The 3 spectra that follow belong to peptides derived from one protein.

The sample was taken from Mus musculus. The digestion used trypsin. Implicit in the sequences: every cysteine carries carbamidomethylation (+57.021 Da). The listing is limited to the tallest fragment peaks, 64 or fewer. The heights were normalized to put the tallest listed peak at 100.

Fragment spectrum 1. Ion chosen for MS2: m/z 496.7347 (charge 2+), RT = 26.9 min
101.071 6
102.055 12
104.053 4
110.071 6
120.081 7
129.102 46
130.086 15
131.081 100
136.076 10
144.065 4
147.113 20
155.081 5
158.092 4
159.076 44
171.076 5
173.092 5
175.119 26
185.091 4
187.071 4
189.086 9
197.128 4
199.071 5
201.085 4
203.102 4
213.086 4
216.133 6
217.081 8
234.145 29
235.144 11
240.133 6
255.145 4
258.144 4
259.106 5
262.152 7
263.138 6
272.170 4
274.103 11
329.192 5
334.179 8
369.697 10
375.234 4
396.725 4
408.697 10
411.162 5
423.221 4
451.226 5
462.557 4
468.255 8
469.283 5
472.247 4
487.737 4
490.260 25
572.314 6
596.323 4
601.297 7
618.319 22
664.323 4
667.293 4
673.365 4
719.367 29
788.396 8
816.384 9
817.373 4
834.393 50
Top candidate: SADTQS(+27.99)ISR [90%]
Assignments:
| m/z | ion |
|---|---|
| 131.081 | a2+ |
| 834.393 | y7+ |
| 159.076 | b2+ |
| 719.367 | y6+ |
| 175.119 | y1+ |
| 490.260 | y4+ |
| 618.319 | y5+ |
| 274.103 | b3+ |
| 408.697 | y7-H2O++ |
| 816.384 | y7-H2O+ |
| 189.086 | internal DT-CO |
| 217.081 | internal DT |
| 601.297 | y5-NH3+ |
| 262.152 | y2+ |
| 101.071 | imm(Q) |
| 199.071 | internal DT-H2O |
| 817.373 | y7-NH3+ |
| 158.092 | y1-NH3+ |
| 187.071 | internal AD |
| 375.234 | y3+ |
| 472.247 | y4-H2O+ |

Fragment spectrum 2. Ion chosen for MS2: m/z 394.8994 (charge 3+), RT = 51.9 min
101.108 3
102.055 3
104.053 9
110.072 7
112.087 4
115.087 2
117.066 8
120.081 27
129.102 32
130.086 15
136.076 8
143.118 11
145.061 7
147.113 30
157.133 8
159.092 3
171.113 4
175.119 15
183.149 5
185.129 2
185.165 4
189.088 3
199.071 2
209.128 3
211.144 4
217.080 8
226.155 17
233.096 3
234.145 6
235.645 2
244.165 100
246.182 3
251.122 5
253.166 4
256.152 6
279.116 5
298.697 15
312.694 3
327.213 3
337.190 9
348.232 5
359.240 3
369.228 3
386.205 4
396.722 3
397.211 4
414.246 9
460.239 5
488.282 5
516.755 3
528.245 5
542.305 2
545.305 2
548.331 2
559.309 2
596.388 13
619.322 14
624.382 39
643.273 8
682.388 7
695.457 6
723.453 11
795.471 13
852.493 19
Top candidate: SGIRPLVTDPK [99%]
Assignments:
| m/z | ion |
|---|---|
| 244.165 | y2+ |
| 624.382 | b6+ |
| 129.102 | y1-H2O+ |
| 147.113 | y1+ |
| 226.155 | y2-H2O+ |
| 130.086 | y1-NH3+ |
| 596.388 | a6+ |
| 723.453 | b7+ |
| 414.246 | b4+ |
| 117.066 | a2+ |
| 145.061 | b2+ |
| 256.152 | b5++ |
| 695.457 | a7+ |
| 460.239 | y4+ |
| 112.087 | imm(R-NH3) |
| 101.108 | imm(K) |
| 327.213 | internal GIR |
| 312.694 | b6++ |
| 559.309 | y5+ |
| 548.331 | y10++ |

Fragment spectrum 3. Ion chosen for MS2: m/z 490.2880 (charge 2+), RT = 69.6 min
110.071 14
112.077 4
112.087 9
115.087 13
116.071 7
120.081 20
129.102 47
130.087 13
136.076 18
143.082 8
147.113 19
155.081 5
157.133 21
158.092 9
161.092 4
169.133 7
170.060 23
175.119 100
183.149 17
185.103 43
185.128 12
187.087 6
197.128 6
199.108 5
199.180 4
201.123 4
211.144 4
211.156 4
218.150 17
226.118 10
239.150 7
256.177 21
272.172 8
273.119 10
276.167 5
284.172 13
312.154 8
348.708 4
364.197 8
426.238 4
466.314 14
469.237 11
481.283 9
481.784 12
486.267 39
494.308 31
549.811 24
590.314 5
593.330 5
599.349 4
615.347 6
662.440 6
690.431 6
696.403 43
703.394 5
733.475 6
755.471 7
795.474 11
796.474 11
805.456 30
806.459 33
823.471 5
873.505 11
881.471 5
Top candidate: (+27.99)-RVPIPVDR [90%]
Assignments:
| m/z | ion |
|---|---|
| 175.119 | y1+ |
| 696.403 | y6+ |
| 185.103 | b1+ |
| 486.267 | y4+ |
| 494.308 | b4+ |
| 805.456 | b7+ |
| 256.177 | a2+ |
| 183.149 | internal PI-CO |
| 466.314 | a4+ |
| 284.172 | b2+ |
| 469.237 | y4-NH3+ |
| 796.474 | y7+ isotope |
| 795.474 | y7+ |
| 273.119 | y2-NH3+ |
| 481.283 | precursor-H2O++ |
| 158.092 | y1-NH3+ |
| 112.087 | imm(R-NH3) |
| 312.154 | internal PVD |
| 364.197 | b3-NH3+ |
| 169.133 | internal VP-CO |
| 197.128 | internal VP |
| 690.431 | b6+ |
| 599.349 | y5+ |
| 348.708 | y6++ |
| 211.144 | internal PI |

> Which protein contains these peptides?
Glycerol-3-phosphate dehydrogenase, mitochondrial (Gpd2, Q64521).

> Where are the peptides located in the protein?
SGIRPLVTDPK (399-409), SADTQSISR (410-418), RVPIPVDR (715-722).

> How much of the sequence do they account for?
Residue count: 28 covered of 727 total (4%).